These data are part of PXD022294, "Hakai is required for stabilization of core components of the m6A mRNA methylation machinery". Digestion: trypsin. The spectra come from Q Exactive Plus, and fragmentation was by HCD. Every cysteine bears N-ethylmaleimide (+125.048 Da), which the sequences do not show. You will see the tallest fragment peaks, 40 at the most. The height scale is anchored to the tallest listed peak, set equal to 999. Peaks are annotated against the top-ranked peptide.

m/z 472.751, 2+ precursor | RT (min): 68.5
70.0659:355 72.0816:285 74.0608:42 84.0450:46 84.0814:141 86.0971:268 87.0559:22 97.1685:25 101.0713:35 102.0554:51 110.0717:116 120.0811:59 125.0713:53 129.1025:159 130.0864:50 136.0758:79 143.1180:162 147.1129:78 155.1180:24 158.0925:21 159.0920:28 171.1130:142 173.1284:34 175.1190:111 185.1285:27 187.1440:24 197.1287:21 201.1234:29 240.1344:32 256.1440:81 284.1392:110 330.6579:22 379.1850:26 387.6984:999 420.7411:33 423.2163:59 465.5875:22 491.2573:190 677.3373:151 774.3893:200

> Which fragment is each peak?
70.0659 immonium P
72.0816 immonium V
74.0608 immonium T
87.0559 immonium N
143.1180 a2
158.0925 y1-NH3
159.0920 immonium W
171.1130 b2
175.1190 y1
256.1440 PW-CO internal
284.1392 PW internal
330.6579 y5-NH3²⁺
379.1850 y6-NH3²⁺
387.6984 y6²⁺
423.2163 y7²⁺
491.2573 y4
677.3373 y5
774.3893 y6

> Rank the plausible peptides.
VAPWNTTR, near certain

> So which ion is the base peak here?
The m/z 387.6984 peak is y6²⁺, meaning the last 6 residues (PWNTTR), charge 2+.